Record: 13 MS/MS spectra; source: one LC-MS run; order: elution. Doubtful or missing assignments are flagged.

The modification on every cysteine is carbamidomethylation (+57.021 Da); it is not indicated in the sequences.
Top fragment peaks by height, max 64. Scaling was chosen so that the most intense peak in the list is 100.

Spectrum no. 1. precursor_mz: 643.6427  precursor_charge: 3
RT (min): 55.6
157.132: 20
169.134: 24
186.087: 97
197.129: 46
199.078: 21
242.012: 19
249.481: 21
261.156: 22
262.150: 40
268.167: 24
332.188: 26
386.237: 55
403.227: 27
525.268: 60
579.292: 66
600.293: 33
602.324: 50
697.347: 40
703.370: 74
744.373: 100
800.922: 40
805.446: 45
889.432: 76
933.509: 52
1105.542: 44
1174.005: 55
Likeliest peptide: no confident match

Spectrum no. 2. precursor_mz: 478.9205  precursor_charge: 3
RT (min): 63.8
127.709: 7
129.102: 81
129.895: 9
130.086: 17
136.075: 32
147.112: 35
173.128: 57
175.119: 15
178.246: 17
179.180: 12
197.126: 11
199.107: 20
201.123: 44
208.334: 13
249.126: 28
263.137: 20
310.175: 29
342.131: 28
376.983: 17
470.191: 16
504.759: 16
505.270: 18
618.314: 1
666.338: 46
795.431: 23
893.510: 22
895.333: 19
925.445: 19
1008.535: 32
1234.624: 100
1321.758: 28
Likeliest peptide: LSPEDVKDQIYK 0.99
Mods: none
Matched intensity: 63%
Matched peaks:
127.709: 7 ?
129.102: 81 y_1-H2O
129.895: 9 ?
130.086: 17 y_1-NH3
136.075: 32 Y immonium
147.112: 35 y_1
173.128: 57 a_2
175.119: 15 ?
178.246: 17 ?
179.180: 12 ?
197.126: 11 ?
199.107: 20 ?
201.123: 44 b_2
208.334: 13 ?
249.126: 28 ?
263.137: 20 ?
310.175: 29 y_2
342.131: 28 PED internal
376.983: 17 ?
470.191: 16 ?
504.759: 16 ?
505.270: 18 ?
618.314: 1 ?
666.338: 46 y_5
795.431: 23 ?
893.510: 22 y_7
895.333: 19 ?
925.445: 19 ?
1008.535: 32 y_8
1234.624: 100 y_10
1321.758: 28 ?

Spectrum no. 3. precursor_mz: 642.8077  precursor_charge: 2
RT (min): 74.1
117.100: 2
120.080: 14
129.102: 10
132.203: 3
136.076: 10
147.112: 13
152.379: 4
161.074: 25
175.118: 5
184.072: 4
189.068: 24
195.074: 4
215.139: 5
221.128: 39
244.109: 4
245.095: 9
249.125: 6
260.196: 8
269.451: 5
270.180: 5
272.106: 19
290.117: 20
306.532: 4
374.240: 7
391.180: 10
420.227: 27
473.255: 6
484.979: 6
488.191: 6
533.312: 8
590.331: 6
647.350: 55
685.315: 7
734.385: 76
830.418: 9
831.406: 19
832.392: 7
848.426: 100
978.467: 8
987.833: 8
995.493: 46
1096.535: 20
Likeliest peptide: GMTFNSGGLCIK 0.99
Mods: only the fixed ones
Matched intensity: 82%
Matched peaks:
117.100: 2 ?
120.080: 14 F immonium
129.102: 10 y_1-H2O
132.203: 3 ?
136.076: 10 ?
147.112: 13 y_1
152.379: 4 ?
161.074: 25 a_2
175.118: 5 ?
184.072: 4 ?
189.068: 24 b_2
195.074: 4 ?
215.139: 5 ?
221.128: 39 TF-CO internal
244.109: 4 ?
245.095: 9 ?
249.125: 6 TF internal
260.196: 8 y_2
269.451: 5 ?
270.180: 5 ?
272.106: 19 b_3-H2O
290.117: 20 b_3
306.532: 4 ?
374.240: 7 ?
391.180: 10 ?
420.227: 27 y_3
473.255: 6 ?
484.979: 6 ?
488.191: 6 ?
533.312: 8 y_4
590.331: 6 y_5
647.350: 55 y_6
685.315: 7 ?
734.385: 76 y_7
830.418: 9 y_8-H2O
831.406: 19 y_8-NH3
832.392: 7 ?
848.426: 100 y_8
978.467: 8 y_9-NH3
987.833: 8 ?
995.493: 46 y_9
1096.535: 20 y_10

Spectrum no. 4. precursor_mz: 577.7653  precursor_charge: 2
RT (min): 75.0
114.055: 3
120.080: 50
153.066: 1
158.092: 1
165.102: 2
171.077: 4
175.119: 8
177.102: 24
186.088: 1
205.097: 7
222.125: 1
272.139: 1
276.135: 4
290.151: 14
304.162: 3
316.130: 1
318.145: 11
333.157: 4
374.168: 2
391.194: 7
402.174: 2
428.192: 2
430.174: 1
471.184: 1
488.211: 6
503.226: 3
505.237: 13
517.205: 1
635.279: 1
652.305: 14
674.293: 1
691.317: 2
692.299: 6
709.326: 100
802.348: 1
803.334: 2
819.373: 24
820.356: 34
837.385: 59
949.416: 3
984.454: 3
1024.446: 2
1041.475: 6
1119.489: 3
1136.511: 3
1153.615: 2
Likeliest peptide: no peptide assigned

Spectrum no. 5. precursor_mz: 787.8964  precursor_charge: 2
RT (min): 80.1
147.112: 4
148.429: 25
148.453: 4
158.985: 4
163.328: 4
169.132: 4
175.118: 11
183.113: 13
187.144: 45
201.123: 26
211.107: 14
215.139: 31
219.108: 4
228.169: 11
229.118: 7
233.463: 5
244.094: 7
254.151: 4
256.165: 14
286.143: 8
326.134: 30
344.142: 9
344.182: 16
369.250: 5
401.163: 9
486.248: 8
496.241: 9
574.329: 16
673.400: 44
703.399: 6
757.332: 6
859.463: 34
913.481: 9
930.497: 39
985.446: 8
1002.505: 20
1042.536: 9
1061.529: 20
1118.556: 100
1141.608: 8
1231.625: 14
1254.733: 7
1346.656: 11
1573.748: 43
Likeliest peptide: EVDLGMAADVGTLQR 0.99
Mods: none
Matched intensity: 65%
Matched peaks:
147.112: 4 ?
148.429: 25 ?
148.453: 4 ?
158.985: 4 ?
163.328: 4 ?
169.132: 4 ?
175.118: 11 y_1
183.113: 13 ?
187.144: 45 TL-CO internal
201.123: 26 a_2
211.107: 14 b_2-H2O
215.139: 31 TL internal
219.108: 4 ?
228.169: 11 ?
229.118: 7 b_2
233.463: 5 ?
244.094: 7 ?
254.151: 4 ?
256.165: 14 ?
286.143: 8 ?
326.134: 30 b_3-H2O
344.142: 9 b_3
344.182: 16 ?
369.250: 5 ?
401.163: 9 ?
486.248: 8 ?
496.241: 9 b_5-H2O
574.329: 16 y_5
673.400: 44 y_6
703.399: 6 ?
757.332: 6 ?
859.463: 34 y_8
913.481: 9 y_9-NH3
930.497: 39 y_9
985.446: 8 ?
1002.505: 20 ?
1042.536: 9 ?
1061.529: 20 y_10
1118.556: 100 y_11
1141.608: 8 ?
1231.625: 14 y_12
1254.733: 7 ?
1346.656: 11 y_13
1573.748: 43 ?

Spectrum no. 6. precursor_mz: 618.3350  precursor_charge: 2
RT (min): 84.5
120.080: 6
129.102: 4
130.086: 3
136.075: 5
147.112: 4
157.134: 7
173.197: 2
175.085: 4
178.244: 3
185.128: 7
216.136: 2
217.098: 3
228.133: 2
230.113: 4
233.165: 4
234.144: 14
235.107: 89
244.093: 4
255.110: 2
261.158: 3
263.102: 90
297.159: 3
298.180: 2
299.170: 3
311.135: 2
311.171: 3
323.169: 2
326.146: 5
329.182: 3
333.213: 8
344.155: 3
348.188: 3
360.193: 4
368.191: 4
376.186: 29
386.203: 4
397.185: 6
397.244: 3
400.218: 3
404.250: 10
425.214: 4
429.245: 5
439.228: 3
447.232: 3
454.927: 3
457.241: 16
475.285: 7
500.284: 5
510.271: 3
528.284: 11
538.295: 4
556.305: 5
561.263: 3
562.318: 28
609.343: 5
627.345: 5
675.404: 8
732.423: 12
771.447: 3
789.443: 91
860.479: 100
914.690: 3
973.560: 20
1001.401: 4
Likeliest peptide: DFIAGGVSAAISK 0.99
Mods: none
Matched intensity: 72%
Matched peaks:
120.080: 6 F immonium
129.102: 4 y_1-H2O
130.086: 3 y_1-NH3
136.075: 5 ?
147.112: 4 y_1
157.134: 7 IA-CO internal
173.197: 2 ?
175.085: 4 ?
178.244: 3 ?
185.128: 7 IA internal
216.136: 2 y_2-H2O
217.098: 3 ?
228.133: 2 ?
230.113: 4 SAA internal
233.165: 4 FI-CO internal
234.144: 14 y_2
235.107: 89 a_2
244.093: 4 ?
255.110: 2 ?
261.158: 3 FI internal
263.102: 90 b_2
297.159: 3 ?
298.180: 2 ?
299.170: 3 IAGG internal
311.135: 2 ?
311.171: 3 ?
323.169: 2 ?
326.146: 5 ?
329.182: 3 VSAA internal
333.213: 8 ?
344.155: 3 ?
348.188: 3 a_3
360.193: 4 ?
368.191: 4 ?
376.186: 29 b_3
386.203: 4 ?
397.185: 6 ?
397.244: 3 ?
400.218: 3 ?
404.250: 10 ?
425.214: 4 ?
429.245: 5 ?
439.228: 3 ?
447.232: 3 ?
454.927: 3 ?
457.241: 16 ?
475.285: 7 ?
500.284: 5 ?
510.271: 3 ?
528.284: 11 ?
538.295: 4 ?
556.305: 5 ?
561.263: 3 b_6
562.318: 28 ?
609.343: 5 ?
627.345: 5 ?
675.404: 8 y_7
732.423: 12 y_8
771.447: 3 ?
789.443: 91 y_9
860.479: 100 y_10
914.690: 3 ?
973.560: 20 y_11
1001.401: 4 ?

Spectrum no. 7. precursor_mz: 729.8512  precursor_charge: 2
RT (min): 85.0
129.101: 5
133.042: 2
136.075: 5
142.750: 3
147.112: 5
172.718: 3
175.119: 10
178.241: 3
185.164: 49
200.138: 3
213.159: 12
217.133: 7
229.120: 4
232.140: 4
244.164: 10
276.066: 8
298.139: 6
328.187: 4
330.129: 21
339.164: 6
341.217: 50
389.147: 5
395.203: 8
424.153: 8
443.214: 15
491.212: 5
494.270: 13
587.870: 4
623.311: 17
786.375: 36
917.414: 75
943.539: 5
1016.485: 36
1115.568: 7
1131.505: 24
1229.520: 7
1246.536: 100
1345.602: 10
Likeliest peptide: LVDDVMYEVYGR 0.99
Mods: none
Matched intensity: 77%
Matched peaks:
129.101: 5 ?
133.042: 2 ?
136.075: 5 Y immonium
142.750: 3 ?
147.112: 5 ?
172.718: 3 ?
175.119: 10 y_1
178.241: 3 ?
185.164: 49 a_2
200.138: 3 ?
213.159: 12 b_2
217.133: 7 ?
229.120: 4 ?
232.140: 4 y_2
244.164: 10 ?
276.066: 8 ?
298.139: 6 ?
328.187: 4 b_3
330.129: 21 VDD internal
339.164: 6 ?
341.217: 50 ?
389.147: 5 ?
395.203: 8 y_3
424.153: 8 MYE internal
443.214: 15 b_4
491.212: 5 ?
494.270: 13 y_4
587.870: 4 ?
623.311: 17 y_5
786.375: 36 y_6
917.414: 75 y_7
943.539: 5 ?
1016.485: 36 y_8
1115.568: 7 ?
1131.505: 24 y_9
1229.520: 7 y_10-NH3
1246.536: 100 y_10
1345.602: 10 y_11

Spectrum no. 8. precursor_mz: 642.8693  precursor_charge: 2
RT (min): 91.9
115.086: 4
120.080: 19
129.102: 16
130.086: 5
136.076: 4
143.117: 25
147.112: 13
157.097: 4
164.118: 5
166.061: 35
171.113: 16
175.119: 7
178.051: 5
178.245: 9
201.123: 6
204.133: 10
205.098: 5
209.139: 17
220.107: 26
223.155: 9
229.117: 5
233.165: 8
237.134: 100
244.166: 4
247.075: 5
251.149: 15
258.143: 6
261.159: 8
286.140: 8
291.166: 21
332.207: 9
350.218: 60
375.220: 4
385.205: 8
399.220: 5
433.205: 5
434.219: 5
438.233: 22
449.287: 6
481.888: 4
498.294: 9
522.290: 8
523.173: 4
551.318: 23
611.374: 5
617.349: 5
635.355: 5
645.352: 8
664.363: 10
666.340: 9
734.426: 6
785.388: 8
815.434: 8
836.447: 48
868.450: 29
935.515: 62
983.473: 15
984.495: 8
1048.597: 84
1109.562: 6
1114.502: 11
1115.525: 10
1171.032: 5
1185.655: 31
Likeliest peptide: VHLVGLDIFSGK 0.99
Mods: none
Matched intensity: 70%
Matched peaks:
115.086: 4 ?
120.080: 19 F immonium
129.102: 16 y_1-H2O
130.086: 5 y_1-NH3
136.076: 4 ?
143.117: 25 GL-CO internal
147.112: 13 y_1
157.097: 4 VG internal
164.118: 5 ?
166.061: 35 ?
171.113: 16 GL internal
175.119: 7 ?
178.051: 5 ?
178.245: 9 ?
201.123: 6 LD-CO internal
204.133: 10 y_2
205.098: 5 ?
209.139: 17 a_2
220.107: 26 ?
223.155: 9 HL-CO internal
229.117: 5 LD internal
233.165: 8 IF-CO internal
237.134: 100 b_2
244.166: 4 ?
247.075: 5 ?
251.149: 15 HL internal
258.143: 6 ?
261.159: 8 IF internal
286.140: 8 GLD internal
291.166: 21 y_3
332.207: 9 b_3-H2O
350.218: 60 b_3
375.220: 4 ?
385.205: 8 VGLD internal
399.220: 5 GLDI internal
433.205: 5 ?
434.219: 5 ?
438.233: 22 y_4
449.287: 6 b_4
481.888: 4 ?
498.294: 9 ?
522.290: 8 ?
523.173: 4 ?
551.318: 23 y_5
611.374: 5 ?
617.349: 5 ?
635.355: 5 ?
645.352: 8 ?
664.363: 10 ?
666.340: 9 y_6
734.426: 6 b_7
785.388: 8 ?
815.434: 8 ?
836.447: 48 y_8
868.450: 29 ?
935.515: 62 y_9
983.473: 15 ?
984.495: 8 ?
1048.597: 84 y_10
1109.562: 6 ?
1114.502: 11 ?
1115.525: 10 ?
1171.032: 5 ?
1185.655: 31 y_11

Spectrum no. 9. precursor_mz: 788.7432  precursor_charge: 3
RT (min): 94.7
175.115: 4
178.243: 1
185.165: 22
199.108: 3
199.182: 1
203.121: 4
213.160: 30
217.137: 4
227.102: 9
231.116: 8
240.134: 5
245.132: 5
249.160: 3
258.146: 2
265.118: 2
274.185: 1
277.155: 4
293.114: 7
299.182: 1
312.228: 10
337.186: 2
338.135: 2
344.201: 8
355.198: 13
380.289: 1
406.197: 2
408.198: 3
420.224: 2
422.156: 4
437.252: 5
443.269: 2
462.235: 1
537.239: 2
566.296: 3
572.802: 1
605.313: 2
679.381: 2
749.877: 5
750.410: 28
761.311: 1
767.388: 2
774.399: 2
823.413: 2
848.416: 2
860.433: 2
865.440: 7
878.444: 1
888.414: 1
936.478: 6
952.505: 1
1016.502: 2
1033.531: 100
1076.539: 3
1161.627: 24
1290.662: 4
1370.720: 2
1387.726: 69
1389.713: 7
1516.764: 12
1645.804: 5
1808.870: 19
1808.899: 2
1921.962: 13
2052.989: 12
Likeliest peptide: VLVMLYDEPEKPADALEYIR 0.90
Mods: none
Matched intensity: 28%
Matched peaks:
175.115: 4 ?
178.243: 1 ?
185.165: 22 a_2
199.108: 3 ?
199.182: 1 ?
203.121: 4 ?
213.160: 30 b_2
217.137: 4 ?
227.102: 9 ?
231.116: 8 ?
240.134: 5 ?
245.132: 5 ?
249.160: 3 ?
258.146: 2 ?
265.118: 2 ?
274.185: 1 ?
277.155: 4 ?
293.114: 7 ?
299.182: 1 ?
312.228: 10 b_3
337.186: 2 PEK-H2O internal
338.135: 2 ?
344.201: 8 LVM internal
355.198: 13 PEK internal
380.289: 1 ?
406.197: 2 LEY internal
408.198: 3 MLY internal
420.224: 2 ?
422.156: 4 ?
437.252: 5 ?
443.269: 2 b_4
462.235: 1 ?
537.239: 2 ?
566.296: 3 ?
572.802: 1 ?
605.313: 2 ?
679.381: 2 ?
749.877: 5 ?
750.410: 28 ?
761.311: 1 ?
767.388: 2 ?
774.399: 2 ?
823.413: 2 y_14^2
848.416: 2 ?
860.433: 2 ?
865.440: 7 ?
878.444: 1 ?
888.414: 1 ?
936.478: 6 ?
952.505: 1 ?
1016.502: 2 ?
1033.531: 100 ?
1076.539: 3 y_18^2
1161.627: 24 ?
1290.662: 4 ?
1370.720: 2 ?
1387.726: 69 ?
1389.713: 7 ?
1516.764: 12 ?
1645.804: 5 y_14
1808.870: 19 y_15
1808.899: 2 ?
1921.962: 13 y_16
2052.989: 12 y_17

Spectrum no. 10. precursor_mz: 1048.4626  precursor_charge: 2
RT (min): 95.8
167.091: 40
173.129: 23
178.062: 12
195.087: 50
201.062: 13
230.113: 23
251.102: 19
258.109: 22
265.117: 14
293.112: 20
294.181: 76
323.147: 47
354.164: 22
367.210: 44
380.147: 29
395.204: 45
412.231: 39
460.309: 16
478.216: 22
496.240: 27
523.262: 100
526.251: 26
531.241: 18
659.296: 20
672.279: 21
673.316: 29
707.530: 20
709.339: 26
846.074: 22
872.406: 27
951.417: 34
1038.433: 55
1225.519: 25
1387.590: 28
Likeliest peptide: SIGHQWYWSYEYSDFK 0.99
Mods: none
Matched intensity: 69%
Matched peaks:
167.091: 40 GH-CO internal
173.129: 23 a_2
178.062: 12 ?
195.087: 50 GH internal
201.062: 13 ?
230.113: 23 ?
251.102: 19 SY internal
258.109: 22 ?
265.117: 14 YE-CO internal
293.112: 20 YE internal
294.181: 76 y_2
323.147: 47 GHQ internal
354.164: 22 ?
367.210: 44 a_4
380.147: 29 SYE internal
395.204: 45 b_4
412.231: 39 ?
460.309: 16 ?
478.216: 22 ?
496.240: 27 y_4
523.262: 100 b_5
526.251: 26 ?
531.241: 18 ?
659.296: 20 y_5
672.279: 21 ?
673.316: 29 ?
707.530: 20 ?
709.339: 26 b_6
846.074: 22 ?
872.406: 27 b_7
951.417: 34 y_7
1038.433: 55 y_8
1225.519: 25 ?
1387.590: 28 y_10

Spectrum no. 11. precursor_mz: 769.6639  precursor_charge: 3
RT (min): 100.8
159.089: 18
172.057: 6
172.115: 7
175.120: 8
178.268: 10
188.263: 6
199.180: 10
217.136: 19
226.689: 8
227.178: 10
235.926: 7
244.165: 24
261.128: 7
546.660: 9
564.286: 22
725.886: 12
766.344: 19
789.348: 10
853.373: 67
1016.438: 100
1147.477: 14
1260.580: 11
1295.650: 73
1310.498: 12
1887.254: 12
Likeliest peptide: M[Oxidation]LEFESYMLMYSSDNQFR 0.80 or MLEFESYM[Oxidation]LMYSSDNQFR 0.10
Positional isomers that this scan does not fully resolve.
Matched peaks, assuming the first:
159.089: 18 ?
172.057: 6 ?
172.115: 7 ?
175.120: 8 y_1
178.268: 10 ?
188.263: 6 ?
199.180: 10 ?
217.136: 19 ?
226.689: 8 ?
227.178: 10 ?
235.926: 7 ?
244.165: 24 ?
261.128: 7 b_2
546.660: 9 ?
564.286: 22 y_4
725.886: 12 ?
766.344: 19 y_6
789.348: 10 ?
853.373: 67 y_7
1016.438: 100 y_8
1147.477: 14 y_9
1260.580: 11 ?
1295.650: 73 ?
1310.498: 12 ?
1887.254: 12 ?

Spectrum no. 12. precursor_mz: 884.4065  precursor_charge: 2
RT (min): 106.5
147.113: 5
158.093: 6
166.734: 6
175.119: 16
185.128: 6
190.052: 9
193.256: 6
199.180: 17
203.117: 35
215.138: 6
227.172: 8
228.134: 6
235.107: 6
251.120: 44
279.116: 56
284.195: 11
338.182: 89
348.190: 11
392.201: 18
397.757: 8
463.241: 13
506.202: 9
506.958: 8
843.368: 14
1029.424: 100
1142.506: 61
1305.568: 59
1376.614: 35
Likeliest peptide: no peptide assigned

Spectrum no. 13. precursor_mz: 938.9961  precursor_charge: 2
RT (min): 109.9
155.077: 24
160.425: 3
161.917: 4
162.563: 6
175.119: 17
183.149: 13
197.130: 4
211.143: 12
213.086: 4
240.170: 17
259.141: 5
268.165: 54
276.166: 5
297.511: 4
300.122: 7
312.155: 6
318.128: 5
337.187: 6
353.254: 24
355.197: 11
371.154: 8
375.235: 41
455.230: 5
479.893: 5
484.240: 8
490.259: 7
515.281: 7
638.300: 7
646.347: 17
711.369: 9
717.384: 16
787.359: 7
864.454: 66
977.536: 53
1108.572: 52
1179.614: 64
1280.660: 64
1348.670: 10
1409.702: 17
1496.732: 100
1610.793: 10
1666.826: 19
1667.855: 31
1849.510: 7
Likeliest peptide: LPGISETAMIFAGVDVTR 0.99
Mods: none
Matched intensity: 77%
Matched peaks:
155.077: 24 ?
160.425: 3 ?
161.917: 4 ?
162.563: 6 ?
175.119: 17 y_1
183.149: 13 a_2
197.130: 4 ?
211.143: 12 b_2
213.086: 4 ?
240.170: 17 a_3
259.141: 5 y_2-NH3
268.165: 54 b_3
276.166: 5 y_2
297.511: 4 ?
300.122: 7 ?
312.155: 6 ?
318.128: 5 SET internal
337.187: 6 ?
353.254: 24 ?
355.197: 11 PGIS internal
371.154: 8 ?
375.235: 41 y_3
455.230: 5 ?
479.893: 5 ?
484.240: 8 PGISE internal
490.259: 7 y_4
515.281: 7 ?
638.300: 7 ?
646.347: 17 y_6
711.369: 9 ?
717.384: 16 y_7
787.359: 7 ?
864.454: 66 y_8
977.536: 53 y_9
1108.572: 52 y_10
1179.614: 64 y_11
1280.660: 64 y_12
1348.670: 10 ?
1409.702: 17 y_13
1496.732: 100 y_14
1610.793: 10 ?
1666.826: 19 y_16
1667.855: 31 ?
1849.510: 7 ?

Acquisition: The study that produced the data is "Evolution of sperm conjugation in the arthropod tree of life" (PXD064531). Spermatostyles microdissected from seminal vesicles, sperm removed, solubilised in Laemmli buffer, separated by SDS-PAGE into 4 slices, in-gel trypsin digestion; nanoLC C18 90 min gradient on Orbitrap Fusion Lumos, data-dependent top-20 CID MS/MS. The sample: organism: Lepyronia quadrangularis; material: spermatostyles (pooled from several males); extract: SDS-PAGE gel slice, in-gel tryptic digest; fraction: gel slice 4. Proteolysis: trypsin. Instrument for these spectra: Orbitrap Fusion Lumos.